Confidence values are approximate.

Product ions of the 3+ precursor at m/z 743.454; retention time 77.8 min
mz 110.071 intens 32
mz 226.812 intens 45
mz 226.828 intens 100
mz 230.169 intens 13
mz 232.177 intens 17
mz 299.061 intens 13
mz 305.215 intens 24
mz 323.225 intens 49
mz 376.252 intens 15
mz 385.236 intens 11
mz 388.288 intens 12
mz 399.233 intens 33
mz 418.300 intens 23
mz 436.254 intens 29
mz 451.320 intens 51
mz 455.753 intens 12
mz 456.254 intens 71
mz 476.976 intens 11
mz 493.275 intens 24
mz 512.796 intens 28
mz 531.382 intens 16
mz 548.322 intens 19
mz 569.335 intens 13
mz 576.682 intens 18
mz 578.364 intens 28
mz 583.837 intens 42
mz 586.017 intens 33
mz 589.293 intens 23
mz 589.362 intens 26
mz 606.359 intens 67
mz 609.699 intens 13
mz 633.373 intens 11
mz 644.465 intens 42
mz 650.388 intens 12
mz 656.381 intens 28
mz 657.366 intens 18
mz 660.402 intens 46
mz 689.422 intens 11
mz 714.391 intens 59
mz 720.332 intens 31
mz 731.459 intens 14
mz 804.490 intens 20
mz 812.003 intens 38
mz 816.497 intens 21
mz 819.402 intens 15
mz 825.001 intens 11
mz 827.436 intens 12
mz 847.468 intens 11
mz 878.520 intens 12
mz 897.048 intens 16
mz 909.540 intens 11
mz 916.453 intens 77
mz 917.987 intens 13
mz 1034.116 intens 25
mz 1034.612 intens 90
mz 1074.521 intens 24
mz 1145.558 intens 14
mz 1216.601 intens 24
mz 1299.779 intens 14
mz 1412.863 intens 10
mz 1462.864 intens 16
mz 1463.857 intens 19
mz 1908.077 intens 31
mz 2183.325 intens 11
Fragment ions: 305.215 intact tag; 436.254 b1; 451.320 y1; 493.275 b2; 578.364 a3; 606.359 b3; 650.388 y6 2+; 812.003 y9 2+; 816.497 b5; 825.001 b10 2+; 897.048 y11 2+; 1299.779 y6; 1412.863 y7
Call: [+304.2071]-MGLPILTEGK[+304.2071]EK[+304.2071], probability 0.65; [+304.2071]-MGLPLLTEGK[+304.2071]EK[+304.2071], probability 0.35
Mass alone cannot separate the I and L versions.
Neutral mass: 2227.340 Da

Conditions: The peptides result from digestion with trypsin. Mass spectrometer used: Orbitrap Fusion Lumos.